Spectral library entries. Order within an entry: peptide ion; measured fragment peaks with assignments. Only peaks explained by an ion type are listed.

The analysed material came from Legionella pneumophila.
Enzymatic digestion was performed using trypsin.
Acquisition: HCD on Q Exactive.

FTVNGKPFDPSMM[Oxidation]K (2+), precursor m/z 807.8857
> (120.081,2120) imm(F)
> (129.102,3823) y1-H2O
> (130.086,769) y1-NH3
> (147.113,1161) y1
> (221.128,1881) a2
> (230.150,916) y2-CH4SO
> (231.113,2408) b2-H2O
> (249.123,2532) b2
> (294.148,2150) y2
> (300.166,1726) int. NGK
> (315.166,381) int. TVN
> (316.133,455) int. PSM
> (330.181,2224) b3-H2O
> (348.187,1047) b3
> (360.155,742) int. PFD
> (361.190,564) y3-CH4SO
> (425.188,696) y3
> (445.208,385) b4-NH3
> (462.234,900) b4
> (463.168,559) int. PSMM[Oxidation]
> (501.245,680) b5-H2O
> (519.256,834) b5
> (545.275,6997) y5-CH4SO
> (591.263,751) y5-H2O
> (609.273,10000) y5
> (629.340,583) b6-H2O
> (630.323,1107) b6-NH3
> (634.293,385) y11++
> (647.351,1044) b6
> (651.829,399) y12-CH4SO++
> (675.282,392) int. PFDPSM
> (683.828,427) y12++
> (724.300,525) y6
> (775.887,2220) prec-CH4SO++
> (904.423,4619) y8-CH4SO
> (968.421,5806) y8
> (988.488,399) b9-H2O
> (989.475,439) b9-NH3
> (1006.498,3831) b9
> (1089.540,599) y10-CH4SO
> (1153.539,697) y10
> (1203.583,497) y11-CH4SO
> (1267.580,713) y11
Match probability: 0.95